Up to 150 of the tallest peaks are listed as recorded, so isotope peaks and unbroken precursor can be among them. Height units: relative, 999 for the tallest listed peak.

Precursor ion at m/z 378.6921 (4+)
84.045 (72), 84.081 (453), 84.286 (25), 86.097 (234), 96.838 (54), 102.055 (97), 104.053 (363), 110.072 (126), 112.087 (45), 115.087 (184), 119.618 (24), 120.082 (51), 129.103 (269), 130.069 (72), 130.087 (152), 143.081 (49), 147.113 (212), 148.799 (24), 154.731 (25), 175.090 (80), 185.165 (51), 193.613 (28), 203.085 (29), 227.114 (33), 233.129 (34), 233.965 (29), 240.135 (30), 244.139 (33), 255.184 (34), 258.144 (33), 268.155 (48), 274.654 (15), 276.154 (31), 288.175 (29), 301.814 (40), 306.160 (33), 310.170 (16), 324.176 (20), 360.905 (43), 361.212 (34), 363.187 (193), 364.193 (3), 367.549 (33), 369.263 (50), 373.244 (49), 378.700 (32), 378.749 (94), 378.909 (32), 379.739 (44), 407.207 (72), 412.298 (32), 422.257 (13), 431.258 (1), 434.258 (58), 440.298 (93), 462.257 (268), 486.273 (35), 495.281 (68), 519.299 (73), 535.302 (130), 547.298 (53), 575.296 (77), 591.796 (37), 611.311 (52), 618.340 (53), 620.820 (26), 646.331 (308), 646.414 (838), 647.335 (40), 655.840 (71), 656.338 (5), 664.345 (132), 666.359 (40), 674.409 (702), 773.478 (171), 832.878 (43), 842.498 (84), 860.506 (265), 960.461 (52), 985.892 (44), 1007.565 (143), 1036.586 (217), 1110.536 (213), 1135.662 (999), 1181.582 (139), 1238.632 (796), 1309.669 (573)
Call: MAASRPYAETMRK, 99%
Modifications: none; Molecular formula: C63H106N20O19S2; Calculated monoisotopic mass: 1510.7385 Da; Mass error: +0.6 ppm; Intensity explained: 36%; Bond coverage: 6 of 12; Precursor neutral mass: 1510.739 Da
Assignments: y10 at 1238.632; y11 at 1309.669; Imm-K-17 at 84.081; Imm-M at 104.053; y5-18 at 646.331; y1-18 at 129.103; y1 at 147.113; y1-17 at 130.087; y5 at 664.345; y4 at 535.302; Imm-E at 102.055; a2 at 175.090; Imm-E-18 at 84.045; y3 at 434.258; y10-17^2+ at 611.311; y4^2+ at 268.155; Imm-R-17 at 112.087; y5-18 M+1 at 647.335; b2 at 203.085

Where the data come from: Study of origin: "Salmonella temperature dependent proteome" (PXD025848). The sample derives from Salmonella enterica subsp. enterica serovar Typhimurium str. 14028S. The sample: strain: 14028s (NCTC 12023); genotype: wild type; material: whole cell lysate; treatment: growth temperature 20 °C; medium: LB medium. Proteins were subjected to digestion with trypsin. These spectra were measured on Q Exactive.